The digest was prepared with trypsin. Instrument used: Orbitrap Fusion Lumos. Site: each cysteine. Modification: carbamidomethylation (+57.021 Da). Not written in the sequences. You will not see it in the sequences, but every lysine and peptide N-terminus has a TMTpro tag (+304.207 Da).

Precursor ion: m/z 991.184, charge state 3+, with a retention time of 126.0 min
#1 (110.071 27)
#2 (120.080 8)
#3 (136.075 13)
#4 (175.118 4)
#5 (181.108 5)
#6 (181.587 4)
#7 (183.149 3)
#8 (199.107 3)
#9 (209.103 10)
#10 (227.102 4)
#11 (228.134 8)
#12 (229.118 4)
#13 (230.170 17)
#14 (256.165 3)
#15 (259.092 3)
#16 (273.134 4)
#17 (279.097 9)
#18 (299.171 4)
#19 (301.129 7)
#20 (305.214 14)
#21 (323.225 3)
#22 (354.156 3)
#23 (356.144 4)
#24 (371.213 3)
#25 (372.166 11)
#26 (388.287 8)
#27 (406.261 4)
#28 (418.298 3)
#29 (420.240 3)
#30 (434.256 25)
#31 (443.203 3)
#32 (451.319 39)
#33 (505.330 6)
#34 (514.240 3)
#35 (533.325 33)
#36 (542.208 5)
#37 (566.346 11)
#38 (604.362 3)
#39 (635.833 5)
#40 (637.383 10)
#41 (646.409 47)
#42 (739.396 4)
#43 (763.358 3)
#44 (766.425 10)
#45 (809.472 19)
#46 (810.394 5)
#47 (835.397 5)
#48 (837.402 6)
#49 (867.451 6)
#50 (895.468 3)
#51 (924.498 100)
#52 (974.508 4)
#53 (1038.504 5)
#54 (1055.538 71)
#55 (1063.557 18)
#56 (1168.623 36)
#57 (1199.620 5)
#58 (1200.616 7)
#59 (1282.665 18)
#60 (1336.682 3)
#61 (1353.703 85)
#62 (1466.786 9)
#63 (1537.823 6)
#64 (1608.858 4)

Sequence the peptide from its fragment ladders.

Precursor m/z = 991.184, charge = 3+, neutral mass = 2970.530 Da.

Take water plus a proton (19.018) as the start and read the y series from the C-terminus:
y1 451.319: +432.301 = K(+304.21)
y2 566.346: +115.027 = D
y3 637.383: +71.037 = A
y4 766.425: +129.042 = E
y5 895.468: +129.043 = E
y7 1063.557: +168.089 = a gap that may be A + P (this step gives no order)
y8 1200.616: +137.059 = H
Step from the last y ion to MH+: 1770.92 = unidentified residues

Take a proton (1.007) as the start and read the b series from the N-terminus:
b1 434.256: +433.249 = E with the terminal +304.21
b2 533.325: +99.069 = V
b3 646.409: +113.084 = L/I
b4 809.472: +163.063 = Y
b5 924.498: +115.026 = D
b6 1055.538: +131.040 = M
b7 1168.623: +113.085 = L/I
b8 1282.665: +114.042 = N
b9 1353.703: +71.038 = A
b10 1466.786: +113.083 = L/I
b11 1537.823: +71.037 = A
b12 1608.858: +71.035 = A

Across the two ladders, b 1608.858 to the complement of y 1200.616: 163.07 = Y

These steps get as far as EVLYDMLNALAAYH[gap 168.089]EEADK, leaving the gaps open. Any L could be I.

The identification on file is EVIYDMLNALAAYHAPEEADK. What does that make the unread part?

The gap of 168.089 is AP, calculated 168.090.
Whole peptide: calculated 2970.529 Da, measured 2970.530.

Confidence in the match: confident
Fragment annotation:
* 451.319 = y1+
* 566.346 = y2+
* 637.383 = y3+
* 766.425 = y4+
* 895.468 = y5+
* 1063.557 = y7+
* 1200.616 = y8+
* 434.256 = b1+
* 533.325 = b2+
* 646.409 = b3+
* 809.472 = b4+
* 924.498 = b5+
* 1055.538 = b6+
* 1168.623 = b7+
* 1282.665 = b8+
* 1353.703 = b9+
* 1466.786 = b10+
* 1537.823 = b11+
* 1608.858 = b12+
* 974.508 = y6-H2O+
* 1336.682 = b9-NH3+
* 406.261 = a1+
* 505.330 = a2+
* 181.108 = int(HA-CO)
* 199.107 = int(PE-CO)
* 209.103 = int(HA)
* 227.102 = int(PE)
* 228.134 = int(LN)
* 256.165 = int(ALA)
* 259.092 = int(EE)
* 273.134 = int(YH-CO)
* 279.097 = int(YD)
* 299.171 = int(LNA)
* 301.129 = int(YH)
* 356.144 = int(PEE)
* 372.166 = int(AYH)
* 443.203 = int(AAYH)
* 542.208 = int(PEEAD)
* 110.071 = immonium H
* 136.075 = immonium Y
* 305.214 = cleaved tag